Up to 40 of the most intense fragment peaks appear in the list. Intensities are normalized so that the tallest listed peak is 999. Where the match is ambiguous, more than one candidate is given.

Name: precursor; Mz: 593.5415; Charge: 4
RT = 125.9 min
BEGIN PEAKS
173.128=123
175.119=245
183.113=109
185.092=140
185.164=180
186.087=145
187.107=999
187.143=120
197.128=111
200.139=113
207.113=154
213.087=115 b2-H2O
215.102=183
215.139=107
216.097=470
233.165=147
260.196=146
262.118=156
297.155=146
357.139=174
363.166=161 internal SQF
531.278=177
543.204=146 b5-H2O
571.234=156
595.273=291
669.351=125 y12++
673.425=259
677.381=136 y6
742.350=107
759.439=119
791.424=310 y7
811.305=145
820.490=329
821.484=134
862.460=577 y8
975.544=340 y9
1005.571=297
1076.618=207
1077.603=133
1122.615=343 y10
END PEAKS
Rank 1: ETTNDM[Oxidation]NIVSQFLANSSDLKK, fairly confident
Calculated mass: 2370.1373 Da
Intensity explained: 26%
Order taken from the database: E1-V9, S10-Q11, S16-K21

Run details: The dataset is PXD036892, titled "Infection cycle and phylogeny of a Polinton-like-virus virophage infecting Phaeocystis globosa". Sample details: method: Q Exactive HF. Digested with trypsin. Peptide fragmentation: HCD.